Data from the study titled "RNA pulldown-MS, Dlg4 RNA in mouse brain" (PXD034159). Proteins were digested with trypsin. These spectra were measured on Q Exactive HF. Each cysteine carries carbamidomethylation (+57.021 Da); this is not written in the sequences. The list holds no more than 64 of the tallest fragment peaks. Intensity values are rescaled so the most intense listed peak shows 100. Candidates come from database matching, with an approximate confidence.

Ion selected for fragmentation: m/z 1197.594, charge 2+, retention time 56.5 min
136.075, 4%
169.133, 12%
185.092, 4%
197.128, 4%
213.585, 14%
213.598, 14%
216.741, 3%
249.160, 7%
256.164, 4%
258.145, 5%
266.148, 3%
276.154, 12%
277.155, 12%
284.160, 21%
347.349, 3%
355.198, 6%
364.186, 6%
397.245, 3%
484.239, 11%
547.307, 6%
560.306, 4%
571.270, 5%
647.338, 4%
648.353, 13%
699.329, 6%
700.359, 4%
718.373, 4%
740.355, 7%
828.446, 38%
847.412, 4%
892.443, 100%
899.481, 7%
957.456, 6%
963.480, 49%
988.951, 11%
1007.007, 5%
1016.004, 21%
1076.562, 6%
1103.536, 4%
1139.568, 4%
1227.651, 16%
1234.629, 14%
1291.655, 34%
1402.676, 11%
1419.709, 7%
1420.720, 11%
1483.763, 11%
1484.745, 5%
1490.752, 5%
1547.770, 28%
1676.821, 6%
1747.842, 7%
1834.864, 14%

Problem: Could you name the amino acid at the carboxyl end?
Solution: K = lysine.

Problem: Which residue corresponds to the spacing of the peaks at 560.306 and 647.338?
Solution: The interval measures 87.032 and matches serine (S), residue mass 87.032.

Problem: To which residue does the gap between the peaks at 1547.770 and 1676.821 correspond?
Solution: Taking the difference yields 129.051, in agreement with glutamate (E), residue mass 129.043.

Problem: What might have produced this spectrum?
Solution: YLSPVSAEGAQGGTIAPM[Oxidation]TGTIEK - confident, 99%

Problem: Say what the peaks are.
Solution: 276.15 -> y2, 547.31 -> y5, 648.35 -> y6, 892.44 -> y8, 963.48 -> y9, 1076.56 -> y10, 1234.63 -> y12, 1291.66 -> y13, 1419.71 -> y14, 1490.75 -> y15, 1547.77 -> y16, 1676.82 -> y17, 1747.84 -> y18, 1834.86 -> y19, 1016.00 -> y21^2, 277.16 -> b2, 364.19 -> b3, 560.31 -> b5, 647.34 -> b6, 718.37 -> b7, 847.41 -> b8, 1103.54 -> b11, 258.15 -> y2-H2O, 828.45 -> y8-CH4SO, 899.48 -> y9-CH4SO, 1227.65 -> y13-CH4SO, 1402.68 -> y14-NH3, 1483.76 -> y16-CH4SO, 1007.01 -> y21-H2O^2, 700.36 -> b7-H2O, 957.46 -> b10-H2O, 1484.75 -> b16-H2O, 249.16 -> a2, 169.13 -> int PV-CO, 185.09 -> int SP, 197.13 -> int PV, 266.15 -> int SPV-H2O, 284.16 -> int SPV, 355.20 -> int PVSA, 397.25 -> int LSPV, 484.24 -> int PVSAE, 136.08 -> immonium Y, 1420.72 -> y14 iso1

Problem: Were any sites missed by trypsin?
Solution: There are none.

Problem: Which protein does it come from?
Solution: Methylcrotonoyl-CoA carboxylase subunit alpha, mitochondrial (Mccc1, Q99MR8), residues 632 to 655.

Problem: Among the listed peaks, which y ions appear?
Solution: y2, y5, y6, y8, y9, y10, y12, y13, y14, y15, y16, y17, y18, y19 and y21.

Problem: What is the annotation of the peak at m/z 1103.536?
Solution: The peak at m/z 1103.536 is the ion b11, which here means the first 11 residues (YLSPVSAEGAQ), charge 1+.